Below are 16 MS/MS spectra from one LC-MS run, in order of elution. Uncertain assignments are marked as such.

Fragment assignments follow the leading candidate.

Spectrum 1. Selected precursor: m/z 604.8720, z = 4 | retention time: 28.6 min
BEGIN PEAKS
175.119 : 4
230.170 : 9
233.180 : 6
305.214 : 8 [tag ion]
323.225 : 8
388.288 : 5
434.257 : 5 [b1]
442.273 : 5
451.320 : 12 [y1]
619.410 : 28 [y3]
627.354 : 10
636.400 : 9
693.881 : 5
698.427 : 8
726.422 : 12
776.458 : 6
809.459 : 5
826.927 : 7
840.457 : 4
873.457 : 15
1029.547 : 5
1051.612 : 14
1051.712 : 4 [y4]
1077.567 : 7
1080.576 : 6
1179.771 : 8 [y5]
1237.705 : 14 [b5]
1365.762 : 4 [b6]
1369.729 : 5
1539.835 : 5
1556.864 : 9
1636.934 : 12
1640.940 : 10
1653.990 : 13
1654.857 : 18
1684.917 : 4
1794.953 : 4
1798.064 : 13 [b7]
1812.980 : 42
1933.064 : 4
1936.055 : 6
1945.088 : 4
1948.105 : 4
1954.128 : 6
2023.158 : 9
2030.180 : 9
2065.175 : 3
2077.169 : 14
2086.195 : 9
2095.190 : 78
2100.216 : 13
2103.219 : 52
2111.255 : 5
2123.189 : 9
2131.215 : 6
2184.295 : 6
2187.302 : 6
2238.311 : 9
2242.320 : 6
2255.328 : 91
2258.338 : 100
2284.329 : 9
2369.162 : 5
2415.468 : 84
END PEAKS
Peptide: [TMTpro]-EQQK[TMTpro]N[Deamidated]QK[TMTpro]PAK[TMTpro] - 65%

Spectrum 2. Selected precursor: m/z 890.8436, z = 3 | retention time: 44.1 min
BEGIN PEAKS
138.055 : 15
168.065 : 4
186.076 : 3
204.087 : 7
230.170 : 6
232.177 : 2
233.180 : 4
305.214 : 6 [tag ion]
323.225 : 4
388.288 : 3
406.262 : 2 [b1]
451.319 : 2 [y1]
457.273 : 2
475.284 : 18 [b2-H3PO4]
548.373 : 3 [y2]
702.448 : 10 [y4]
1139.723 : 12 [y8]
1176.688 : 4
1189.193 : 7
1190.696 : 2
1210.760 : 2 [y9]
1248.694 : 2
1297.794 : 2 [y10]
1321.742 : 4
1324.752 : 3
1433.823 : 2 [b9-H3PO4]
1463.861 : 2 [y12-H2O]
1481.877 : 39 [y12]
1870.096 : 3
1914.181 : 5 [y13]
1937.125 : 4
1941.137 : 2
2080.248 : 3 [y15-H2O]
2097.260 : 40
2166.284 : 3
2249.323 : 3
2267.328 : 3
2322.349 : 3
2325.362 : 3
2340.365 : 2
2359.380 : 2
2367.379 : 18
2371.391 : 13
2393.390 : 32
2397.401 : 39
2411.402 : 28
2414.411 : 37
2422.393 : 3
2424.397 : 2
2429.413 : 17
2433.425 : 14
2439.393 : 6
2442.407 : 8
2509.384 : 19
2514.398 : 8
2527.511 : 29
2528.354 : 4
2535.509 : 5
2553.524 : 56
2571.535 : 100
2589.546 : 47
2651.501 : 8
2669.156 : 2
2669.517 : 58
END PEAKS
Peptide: [TMTpro]-TS[Phospho]PSK[TMTpro]PSSAPALRPGPK[TMTpro] - 85%; alternatively [TMTpro]-TSPS[Phospho]K[TMTpro]PSSAPALRPGPK[TMTpro] - 5%
Mods: a TMTpro tag on the N-terminus, phosphorylation on S2, a TMTpro tag on K5 and a TMTpro tag on K17; Elemental formula: C97[13C]21H200N25[15N]6O35P; Monoisotopic mass: 2669.5087 Da; Backbone bonds with an ion: 9 of 16; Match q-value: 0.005

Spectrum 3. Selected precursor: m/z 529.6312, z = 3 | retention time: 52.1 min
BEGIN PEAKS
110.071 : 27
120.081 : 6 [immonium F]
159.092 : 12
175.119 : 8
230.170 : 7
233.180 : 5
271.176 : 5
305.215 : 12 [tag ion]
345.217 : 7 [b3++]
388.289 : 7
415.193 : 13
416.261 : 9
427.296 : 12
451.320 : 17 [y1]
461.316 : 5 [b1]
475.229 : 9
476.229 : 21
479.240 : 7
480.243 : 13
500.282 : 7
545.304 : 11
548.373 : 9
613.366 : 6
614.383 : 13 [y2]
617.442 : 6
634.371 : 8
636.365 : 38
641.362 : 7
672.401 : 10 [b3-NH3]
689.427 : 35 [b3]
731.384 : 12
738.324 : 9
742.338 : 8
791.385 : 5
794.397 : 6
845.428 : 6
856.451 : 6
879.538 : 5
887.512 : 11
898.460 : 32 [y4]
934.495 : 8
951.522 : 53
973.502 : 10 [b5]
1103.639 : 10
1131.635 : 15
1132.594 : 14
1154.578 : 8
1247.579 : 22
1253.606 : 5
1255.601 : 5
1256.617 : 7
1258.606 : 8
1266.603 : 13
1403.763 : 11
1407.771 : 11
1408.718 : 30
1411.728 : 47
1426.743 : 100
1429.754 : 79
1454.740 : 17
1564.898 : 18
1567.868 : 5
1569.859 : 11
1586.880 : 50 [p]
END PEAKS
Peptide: [TMTpro]-RLDFDYK[TMTpro] and a sodium ion in place of a proton (+21.982 Da), position not fixed by the fragments - 40%

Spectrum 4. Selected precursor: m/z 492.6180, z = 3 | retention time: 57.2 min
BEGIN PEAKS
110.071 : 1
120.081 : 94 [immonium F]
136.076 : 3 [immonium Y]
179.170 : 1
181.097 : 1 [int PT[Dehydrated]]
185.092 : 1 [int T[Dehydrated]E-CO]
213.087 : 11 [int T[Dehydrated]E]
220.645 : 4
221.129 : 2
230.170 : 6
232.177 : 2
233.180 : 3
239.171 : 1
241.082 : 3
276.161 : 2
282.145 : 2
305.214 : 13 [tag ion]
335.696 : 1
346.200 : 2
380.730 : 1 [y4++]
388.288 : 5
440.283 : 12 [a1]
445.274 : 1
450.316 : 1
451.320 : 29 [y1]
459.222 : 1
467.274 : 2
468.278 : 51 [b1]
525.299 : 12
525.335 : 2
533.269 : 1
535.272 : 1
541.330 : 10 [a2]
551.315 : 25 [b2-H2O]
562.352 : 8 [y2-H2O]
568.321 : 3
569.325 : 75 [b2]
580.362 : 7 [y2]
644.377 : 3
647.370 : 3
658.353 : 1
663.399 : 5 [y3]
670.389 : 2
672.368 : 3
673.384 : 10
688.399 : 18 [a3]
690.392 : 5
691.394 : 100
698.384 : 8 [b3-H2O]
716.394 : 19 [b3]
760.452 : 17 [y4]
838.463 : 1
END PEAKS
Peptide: [TMTpro]-YTFPT[Dehydrated]EK[TMTpro] - 85%
Mods: a TMTpro tag on the N-terminus, dehydration on T5 and a TMTpro tag on K7; Elemental formula: C58[13C]14H108N10[15N]4O18; Monoisotopic mass: 1474.8317 Da; Backbone bonds with an ion: 6 of 6; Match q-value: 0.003

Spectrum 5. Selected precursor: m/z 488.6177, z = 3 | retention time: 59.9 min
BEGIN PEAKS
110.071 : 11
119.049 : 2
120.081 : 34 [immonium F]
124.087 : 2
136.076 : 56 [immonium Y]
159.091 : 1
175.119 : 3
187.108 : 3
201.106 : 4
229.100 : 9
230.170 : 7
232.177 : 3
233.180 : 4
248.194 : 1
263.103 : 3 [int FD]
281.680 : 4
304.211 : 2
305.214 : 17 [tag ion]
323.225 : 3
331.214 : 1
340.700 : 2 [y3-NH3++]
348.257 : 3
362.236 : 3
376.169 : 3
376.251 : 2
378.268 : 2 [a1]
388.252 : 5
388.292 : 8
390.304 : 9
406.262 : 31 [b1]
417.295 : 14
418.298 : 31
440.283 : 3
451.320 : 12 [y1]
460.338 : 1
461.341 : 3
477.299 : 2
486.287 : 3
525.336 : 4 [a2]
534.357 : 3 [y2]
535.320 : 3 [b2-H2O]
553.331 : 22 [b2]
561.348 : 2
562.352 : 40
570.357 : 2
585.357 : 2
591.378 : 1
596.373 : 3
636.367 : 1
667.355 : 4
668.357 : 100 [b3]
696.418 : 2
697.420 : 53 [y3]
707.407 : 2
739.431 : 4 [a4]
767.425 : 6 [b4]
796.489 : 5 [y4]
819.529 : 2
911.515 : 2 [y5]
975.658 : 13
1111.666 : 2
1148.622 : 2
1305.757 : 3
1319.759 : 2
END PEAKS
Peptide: [TMTpro]-TFDVYT[Dehydrated]K[TMTpro] - 90%
Mods: a TMTpro tag on the N-terminus, dehydration on T6 and a TMTpro tag on K7; Elemental formula: C57[13C]14H108N10[15N]4O18; Monoisotopic mass: 1462.8317 Da; Backbone bonds with an ion: 6 of 6; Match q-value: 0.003

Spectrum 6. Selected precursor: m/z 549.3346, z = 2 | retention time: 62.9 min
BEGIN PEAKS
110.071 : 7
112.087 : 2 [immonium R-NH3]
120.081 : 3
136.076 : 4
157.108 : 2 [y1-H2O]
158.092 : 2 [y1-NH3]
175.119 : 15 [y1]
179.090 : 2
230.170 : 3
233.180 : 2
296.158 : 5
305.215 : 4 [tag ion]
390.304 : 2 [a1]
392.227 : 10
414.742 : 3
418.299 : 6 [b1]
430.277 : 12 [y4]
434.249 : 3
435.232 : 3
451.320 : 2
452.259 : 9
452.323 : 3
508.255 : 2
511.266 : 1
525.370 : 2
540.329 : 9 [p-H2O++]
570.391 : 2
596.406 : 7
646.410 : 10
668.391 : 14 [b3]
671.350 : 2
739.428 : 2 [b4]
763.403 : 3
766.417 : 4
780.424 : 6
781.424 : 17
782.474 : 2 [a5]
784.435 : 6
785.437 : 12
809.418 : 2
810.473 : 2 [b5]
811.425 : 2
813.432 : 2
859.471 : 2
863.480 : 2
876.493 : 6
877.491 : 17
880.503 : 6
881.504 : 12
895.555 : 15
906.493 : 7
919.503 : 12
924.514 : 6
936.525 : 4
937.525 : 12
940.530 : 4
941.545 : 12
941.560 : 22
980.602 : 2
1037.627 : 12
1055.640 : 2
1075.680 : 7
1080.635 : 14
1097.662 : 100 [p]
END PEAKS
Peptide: [TMTpro]-IIDAALR + a sodium ion in place of a proton (+21.982 Da) (site open) - 40%

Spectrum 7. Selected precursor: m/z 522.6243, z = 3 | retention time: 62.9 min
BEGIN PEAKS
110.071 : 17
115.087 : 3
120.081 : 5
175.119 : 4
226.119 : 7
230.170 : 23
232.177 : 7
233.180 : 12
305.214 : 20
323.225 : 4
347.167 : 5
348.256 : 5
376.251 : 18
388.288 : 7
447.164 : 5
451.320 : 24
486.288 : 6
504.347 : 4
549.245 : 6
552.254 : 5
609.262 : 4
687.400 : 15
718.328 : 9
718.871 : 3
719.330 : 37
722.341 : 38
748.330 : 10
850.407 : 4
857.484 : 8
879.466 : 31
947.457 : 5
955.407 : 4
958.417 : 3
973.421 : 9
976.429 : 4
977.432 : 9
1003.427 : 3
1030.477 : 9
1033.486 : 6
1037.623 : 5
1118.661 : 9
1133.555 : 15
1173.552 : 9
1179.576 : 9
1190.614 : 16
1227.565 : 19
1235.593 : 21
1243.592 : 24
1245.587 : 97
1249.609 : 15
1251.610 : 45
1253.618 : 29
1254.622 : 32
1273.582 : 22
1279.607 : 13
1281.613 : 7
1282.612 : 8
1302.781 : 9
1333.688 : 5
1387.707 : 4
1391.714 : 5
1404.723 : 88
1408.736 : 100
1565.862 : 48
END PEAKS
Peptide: none found

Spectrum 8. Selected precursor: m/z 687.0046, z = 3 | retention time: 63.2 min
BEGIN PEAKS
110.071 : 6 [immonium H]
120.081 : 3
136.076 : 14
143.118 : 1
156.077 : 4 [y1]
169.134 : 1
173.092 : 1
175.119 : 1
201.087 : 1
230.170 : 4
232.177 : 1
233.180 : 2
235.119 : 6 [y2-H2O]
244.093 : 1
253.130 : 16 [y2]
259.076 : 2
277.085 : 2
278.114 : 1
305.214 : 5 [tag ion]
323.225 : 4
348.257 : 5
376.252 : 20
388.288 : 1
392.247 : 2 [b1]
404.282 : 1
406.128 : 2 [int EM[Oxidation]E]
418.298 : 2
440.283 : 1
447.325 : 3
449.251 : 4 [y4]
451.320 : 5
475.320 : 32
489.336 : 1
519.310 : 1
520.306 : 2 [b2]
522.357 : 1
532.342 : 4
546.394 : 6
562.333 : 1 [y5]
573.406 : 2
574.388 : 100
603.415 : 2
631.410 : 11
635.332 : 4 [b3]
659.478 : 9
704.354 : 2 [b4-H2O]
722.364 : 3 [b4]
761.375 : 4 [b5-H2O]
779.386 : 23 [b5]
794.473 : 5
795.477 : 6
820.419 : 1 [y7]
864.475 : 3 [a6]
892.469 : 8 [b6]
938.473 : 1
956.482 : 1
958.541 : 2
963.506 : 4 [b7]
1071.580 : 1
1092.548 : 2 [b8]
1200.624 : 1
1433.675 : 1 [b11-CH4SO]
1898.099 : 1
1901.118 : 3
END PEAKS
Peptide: [TMTpro]-SQDSGIAEM[Oxidation]EELPVPH - 99%
Mods: a TMTpro tag on the N-terminus and oxidation on M9; Elemental formula: C81[13C]7H140N20[15N]2O32S; Monoisotopic mass: 2057.9900 Da; Backbone bonds with an ion: 13 of 15; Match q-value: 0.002; Cleavage: one end was not made by the enzyme

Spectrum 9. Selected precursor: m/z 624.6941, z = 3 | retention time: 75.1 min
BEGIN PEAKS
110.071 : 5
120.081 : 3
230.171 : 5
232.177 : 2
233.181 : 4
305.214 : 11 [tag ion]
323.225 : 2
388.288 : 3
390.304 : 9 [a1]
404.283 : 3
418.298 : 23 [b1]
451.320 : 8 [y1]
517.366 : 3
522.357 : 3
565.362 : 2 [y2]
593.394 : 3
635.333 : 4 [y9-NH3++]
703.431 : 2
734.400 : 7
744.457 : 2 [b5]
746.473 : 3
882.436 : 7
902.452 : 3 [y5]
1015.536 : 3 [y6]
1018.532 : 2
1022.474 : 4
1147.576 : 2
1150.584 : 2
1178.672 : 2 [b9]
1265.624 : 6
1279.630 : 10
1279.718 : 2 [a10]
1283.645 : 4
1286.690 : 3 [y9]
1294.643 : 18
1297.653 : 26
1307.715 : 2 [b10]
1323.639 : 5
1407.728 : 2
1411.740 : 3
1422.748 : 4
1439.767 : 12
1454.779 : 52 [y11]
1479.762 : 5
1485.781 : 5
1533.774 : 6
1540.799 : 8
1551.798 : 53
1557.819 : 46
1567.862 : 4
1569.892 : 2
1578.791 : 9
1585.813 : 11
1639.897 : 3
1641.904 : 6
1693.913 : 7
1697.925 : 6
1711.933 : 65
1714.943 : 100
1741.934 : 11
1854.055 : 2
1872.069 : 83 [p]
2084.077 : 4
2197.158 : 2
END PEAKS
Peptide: [TMTpro]-LPASALLGEENK[TMTpro] plus a sodium ion in place of a proton (+21.982 Da), site not determined - 90%

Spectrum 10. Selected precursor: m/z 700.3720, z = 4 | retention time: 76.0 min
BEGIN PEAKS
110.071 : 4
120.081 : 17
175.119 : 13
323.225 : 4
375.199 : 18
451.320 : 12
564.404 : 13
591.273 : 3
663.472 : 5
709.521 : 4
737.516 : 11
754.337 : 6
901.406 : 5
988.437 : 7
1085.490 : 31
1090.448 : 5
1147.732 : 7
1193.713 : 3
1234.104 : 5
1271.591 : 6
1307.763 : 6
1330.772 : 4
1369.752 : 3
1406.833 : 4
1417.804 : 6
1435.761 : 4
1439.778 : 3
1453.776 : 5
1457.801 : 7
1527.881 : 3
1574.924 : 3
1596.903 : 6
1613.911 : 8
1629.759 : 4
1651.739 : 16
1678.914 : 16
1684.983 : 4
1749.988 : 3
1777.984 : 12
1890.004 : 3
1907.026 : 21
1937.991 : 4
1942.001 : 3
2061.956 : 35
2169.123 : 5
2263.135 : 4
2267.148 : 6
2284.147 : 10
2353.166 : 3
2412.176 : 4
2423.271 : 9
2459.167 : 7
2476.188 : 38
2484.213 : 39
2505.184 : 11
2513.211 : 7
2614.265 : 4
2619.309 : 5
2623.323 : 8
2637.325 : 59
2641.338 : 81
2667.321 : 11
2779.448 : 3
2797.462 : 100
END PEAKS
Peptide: unassigned

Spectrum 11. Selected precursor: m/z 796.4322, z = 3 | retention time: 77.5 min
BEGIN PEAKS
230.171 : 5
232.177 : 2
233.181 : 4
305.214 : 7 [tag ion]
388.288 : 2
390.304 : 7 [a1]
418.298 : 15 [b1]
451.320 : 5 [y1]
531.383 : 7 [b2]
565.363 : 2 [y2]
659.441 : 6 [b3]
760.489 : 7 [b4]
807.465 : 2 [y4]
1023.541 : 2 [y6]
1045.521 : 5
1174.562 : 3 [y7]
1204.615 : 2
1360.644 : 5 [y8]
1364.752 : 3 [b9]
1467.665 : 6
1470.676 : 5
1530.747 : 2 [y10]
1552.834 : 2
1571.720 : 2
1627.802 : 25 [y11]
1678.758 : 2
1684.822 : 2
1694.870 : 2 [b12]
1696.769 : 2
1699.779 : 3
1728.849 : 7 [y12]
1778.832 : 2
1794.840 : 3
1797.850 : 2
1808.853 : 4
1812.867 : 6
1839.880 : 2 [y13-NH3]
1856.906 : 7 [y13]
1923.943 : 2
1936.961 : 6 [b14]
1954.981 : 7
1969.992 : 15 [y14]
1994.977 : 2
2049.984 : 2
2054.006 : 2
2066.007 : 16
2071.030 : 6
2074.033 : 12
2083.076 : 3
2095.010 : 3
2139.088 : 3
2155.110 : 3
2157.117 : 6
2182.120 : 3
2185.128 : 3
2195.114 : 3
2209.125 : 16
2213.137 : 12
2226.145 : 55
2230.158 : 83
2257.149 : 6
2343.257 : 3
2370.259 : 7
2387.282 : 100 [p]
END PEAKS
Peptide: [TMTpro]-IIQTPGLWESENQNK[TMTpro] with a sodium ion in place of a proton (+21.982 Da) (unlocalised) - 90%

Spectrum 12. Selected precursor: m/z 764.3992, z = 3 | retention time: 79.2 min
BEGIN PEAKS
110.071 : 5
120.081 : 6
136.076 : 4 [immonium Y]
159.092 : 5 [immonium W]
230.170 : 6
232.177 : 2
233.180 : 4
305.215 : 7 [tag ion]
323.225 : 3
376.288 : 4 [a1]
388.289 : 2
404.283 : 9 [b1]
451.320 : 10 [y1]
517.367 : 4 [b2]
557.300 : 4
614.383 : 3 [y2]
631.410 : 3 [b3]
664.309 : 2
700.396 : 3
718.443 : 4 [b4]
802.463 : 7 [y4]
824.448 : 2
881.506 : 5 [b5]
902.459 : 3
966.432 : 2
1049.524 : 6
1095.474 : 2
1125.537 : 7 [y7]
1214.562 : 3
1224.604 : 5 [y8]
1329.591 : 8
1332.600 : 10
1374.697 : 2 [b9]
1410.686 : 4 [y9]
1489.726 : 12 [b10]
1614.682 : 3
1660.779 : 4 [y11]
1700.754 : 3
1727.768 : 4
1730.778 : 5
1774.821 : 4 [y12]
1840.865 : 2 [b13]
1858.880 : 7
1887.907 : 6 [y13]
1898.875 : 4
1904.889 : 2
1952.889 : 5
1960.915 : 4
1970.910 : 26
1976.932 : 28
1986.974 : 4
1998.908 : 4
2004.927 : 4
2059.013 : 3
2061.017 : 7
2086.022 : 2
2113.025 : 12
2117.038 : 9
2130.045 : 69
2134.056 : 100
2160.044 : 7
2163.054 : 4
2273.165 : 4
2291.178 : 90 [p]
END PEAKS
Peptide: [TMTpro]-VLNSYWVGEDSTYK[TMTpro] with a sodium ion in place of a proton (+21.982 Da) (unlocalised) - 90%

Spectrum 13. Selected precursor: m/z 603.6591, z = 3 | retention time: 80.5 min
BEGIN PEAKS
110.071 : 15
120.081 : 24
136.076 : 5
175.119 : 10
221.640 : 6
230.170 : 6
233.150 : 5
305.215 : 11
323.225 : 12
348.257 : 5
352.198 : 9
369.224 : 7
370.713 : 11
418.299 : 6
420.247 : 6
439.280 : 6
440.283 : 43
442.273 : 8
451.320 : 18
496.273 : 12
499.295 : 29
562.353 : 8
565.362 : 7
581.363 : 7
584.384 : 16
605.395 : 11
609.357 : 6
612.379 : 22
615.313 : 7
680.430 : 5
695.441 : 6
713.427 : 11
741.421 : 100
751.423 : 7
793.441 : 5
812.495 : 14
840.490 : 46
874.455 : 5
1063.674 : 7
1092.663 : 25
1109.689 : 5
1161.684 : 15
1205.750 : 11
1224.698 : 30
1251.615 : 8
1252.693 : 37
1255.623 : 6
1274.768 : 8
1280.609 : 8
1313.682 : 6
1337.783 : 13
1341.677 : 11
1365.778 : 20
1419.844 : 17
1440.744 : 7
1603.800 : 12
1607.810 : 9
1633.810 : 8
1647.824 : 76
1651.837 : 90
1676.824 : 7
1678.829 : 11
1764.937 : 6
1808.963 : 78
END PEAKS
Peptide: none found

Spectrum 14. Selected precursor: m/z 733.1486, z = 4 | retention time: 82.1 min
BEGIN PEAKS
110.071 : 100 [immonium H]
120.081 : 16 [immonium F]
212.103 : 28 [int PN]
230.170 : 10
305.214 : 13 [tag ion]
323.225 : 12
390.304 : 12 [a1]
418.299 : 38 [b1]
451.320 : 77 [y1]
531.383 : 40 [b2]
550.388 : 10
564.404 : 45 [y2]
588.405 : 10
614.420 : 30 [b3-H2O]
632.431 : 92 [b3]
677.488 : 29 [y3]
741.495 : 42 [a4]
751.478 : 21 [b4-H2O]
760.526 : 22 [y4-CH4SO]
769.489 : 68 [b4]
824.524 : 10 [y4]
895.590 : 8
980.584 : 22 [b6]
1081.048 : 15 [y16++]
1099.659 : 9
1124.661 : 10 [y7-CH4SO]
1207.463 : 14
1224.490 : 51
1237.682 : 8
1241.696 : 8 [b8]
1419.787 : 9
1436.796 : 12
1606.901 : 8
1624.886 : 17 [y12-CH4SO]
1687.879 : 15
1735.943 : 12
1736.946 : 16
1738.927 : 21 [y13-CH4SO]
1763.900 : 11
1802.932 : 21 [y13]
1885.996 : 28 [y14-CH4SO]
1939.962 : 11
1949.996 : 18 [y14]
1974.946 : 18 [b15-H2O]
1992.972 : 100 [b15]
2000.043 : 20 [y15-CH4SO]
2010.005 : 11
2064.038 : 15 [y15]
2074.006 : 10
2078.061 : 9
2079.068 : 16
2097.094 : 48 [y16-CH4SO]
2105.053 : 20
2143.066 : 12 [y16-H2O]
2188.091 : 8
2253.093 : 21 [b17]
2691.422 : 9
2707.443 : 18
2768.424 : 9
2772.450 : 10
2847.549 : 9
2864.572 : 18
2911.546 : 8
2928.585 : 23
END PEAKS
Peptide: [TMTpro]-IITHPNFNGNTLDNDIM[Oxidation]LIK[TMTpro], carrying a sodium ion in place of a proton (+21.982 Da) at an undetermined site - 90%

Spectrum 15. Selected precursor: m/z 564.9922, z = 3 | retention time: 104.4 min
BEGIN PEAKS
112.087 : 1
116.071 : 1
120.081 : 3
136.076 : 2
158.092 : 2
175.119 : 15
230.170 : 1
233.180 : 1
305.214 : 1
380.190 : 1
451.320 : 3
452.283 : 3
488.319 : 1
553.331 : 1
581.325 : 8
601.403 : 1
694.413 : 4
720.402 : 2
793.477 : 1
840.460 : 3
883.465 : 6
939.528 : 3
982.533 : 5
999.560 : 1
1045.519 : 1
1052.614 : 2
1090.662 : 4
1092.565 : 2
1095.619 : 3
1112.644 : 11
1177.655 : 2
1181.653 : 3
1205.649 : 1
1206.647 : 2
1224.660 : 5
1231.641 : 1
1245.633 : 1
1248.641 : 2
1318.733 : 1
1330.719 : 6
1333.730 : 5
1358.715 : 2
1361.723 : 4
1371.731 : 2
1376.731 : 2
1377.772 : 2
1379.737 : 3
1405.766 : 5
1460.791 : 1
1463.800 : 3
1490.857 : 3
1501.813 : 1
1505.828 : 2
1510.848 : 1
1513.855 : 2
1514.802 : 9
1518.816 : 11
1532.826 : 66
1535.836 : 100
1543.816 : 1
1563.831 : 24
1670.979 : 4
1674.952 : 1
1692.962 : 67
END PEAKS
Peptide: no peptide assigned

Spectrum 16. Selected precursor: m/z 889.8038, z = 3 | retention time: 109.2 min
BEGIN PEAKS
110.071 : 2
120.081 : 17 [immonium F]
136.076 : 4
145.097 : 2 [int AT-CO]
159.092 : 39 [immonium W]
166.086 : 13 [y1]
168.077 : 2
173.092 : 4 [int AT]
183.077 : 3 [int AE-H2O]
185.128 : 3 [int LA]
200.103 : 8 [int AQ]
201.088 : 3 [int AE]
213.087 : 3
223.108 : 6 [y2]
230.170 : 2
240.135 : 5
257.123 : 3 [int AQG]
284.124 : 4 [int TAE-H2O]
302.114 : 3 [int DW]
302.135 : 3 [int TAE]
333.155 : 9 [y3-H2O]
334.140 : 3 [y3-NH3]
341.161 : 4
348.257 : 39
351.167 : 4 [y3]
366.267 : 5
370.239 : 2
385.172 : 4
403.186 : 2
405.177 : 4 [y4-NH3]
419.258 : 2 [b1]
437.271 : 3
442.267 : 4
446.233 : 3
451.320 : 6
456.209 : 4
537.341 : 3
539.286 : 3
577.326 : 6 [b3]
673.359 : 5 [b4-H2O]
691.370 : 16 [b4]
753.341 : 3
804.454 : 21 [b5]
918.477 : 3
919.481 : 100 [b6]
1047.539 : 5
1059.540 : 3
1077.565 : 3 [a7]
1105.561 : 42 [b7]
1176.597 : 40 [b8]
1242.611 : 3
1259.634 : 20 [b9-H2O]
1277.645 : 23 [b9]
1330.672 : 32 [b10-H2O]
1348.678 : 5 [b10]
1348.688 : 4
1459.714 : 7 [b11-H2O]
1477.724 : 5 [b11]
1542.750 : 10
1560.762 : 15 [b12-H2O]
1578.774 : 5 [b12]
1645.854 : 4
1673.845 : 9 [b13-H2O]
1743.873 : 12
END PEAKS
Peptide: [TMTpro]-NGTNLDWATAETLALGSLLAQGF - 99%
Mods: a TMTpro tag on the N-terminus; Elemental formula: C113[13C]7H188N28[15N]2O38; Monoisotopic mass: 2666.3876 Da; Backbone bonds with an ion: 14 of 22; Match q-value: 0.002; Cleavage: one end was not made by the enzyme

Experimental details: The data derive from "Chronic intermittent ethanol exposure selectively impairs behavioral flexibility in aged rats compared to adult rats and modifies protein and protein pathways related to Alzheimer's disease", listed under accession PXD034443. Organism(s): Rattus norvegicus. Young adult (8 weeks) and aged (70 weeks) rats received ethanol or water by gavage every other day ten times, then were tested for spatial memory and behavioral flexibility. Hippocampal proteomes and phosphoproteomes were compared between ethanol- and water-treated rats within each age group using TMTpro multiplexing, with one plex per age group fractionated into many runs. Sample details: material: hippocampus; time: aged (70 weeks old at start); tmt mix: ethanol gavage and water gavage rats; fraction: 8. Proteins were subjected to digestion with trypsin. The mass spectrometer was Q Exactive HF.